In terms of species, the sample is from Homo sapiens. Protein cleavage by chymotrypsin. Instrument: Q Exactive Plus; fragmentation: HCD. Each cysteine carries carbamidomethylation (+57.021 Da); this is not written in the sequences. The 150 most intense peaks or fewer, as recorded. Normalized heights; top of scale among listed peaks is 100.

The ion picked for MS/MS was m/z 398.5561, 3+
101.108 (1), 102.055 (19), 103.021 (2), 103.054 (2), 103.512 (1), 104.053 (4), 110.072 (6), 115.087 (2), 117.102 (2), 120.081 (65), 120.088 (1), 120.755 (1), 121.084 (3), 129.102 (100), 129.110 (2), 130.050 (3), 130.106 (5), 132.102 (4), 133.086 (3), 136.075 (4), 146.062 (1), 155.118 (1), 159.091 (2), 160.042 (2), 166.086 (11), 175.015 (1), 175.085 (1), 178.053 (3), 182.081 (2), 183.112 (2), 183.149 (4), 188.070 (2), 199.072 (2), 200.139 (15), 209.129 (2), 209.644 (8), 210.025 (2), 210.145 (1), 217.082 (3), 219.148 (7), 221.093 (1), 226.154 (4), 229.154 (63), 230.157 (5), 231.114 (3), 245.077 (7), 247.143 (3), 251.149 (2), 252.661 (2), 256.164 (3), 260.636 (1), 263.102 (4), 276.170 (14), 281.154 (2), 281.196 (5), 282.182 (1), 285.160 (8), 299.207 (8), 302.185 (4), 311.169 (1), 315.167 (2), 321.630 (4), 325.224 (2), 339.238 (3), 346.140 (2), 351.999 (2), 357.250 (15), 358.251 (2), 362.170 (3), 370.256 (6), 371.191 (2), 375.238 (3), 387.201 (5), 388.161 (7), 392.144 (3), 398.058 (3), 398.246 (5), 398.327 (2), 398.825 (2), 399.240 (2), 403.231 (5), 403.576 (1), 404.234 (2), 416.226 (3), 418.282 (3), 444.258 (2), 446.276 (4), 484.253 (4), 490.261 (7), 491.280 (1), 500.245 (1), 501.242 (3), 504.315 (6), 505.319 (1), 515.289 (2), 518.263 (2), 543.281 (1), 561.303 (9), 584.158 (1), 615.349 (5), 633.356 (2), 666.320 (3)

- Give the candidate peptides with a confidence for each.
    AKVFDEFKPL: 99%

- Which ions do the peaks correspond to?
  K immonium: 101.108
E immonium: 102.055
F immonium: 120.081
F immonium+i: 121.084
y1: 132.102
b2-NH3: 183.112
b2: 200.139
y2: 229.154
y2+i: 230.157
y4²⁺: 252.661
b5²⁺: 281.154
b3-H2O: 281.196
b3-NH3: 282.182
b3: 299.207
y3-H2O: 339.238
y3: 357.250
y3+i: 358.251
internal VFD: 362.170
internal KVF: 375.238
internal FDE: 392.144
a4: 418.282
b4: 446.276
internal KVFD: 490.261
y4: 504.315
y4+i: 505.319
b5: 561.303
y5-H2O: 615.349
y5: 633.356

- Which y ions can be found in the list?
  y1, y2, y3, y4 and y5.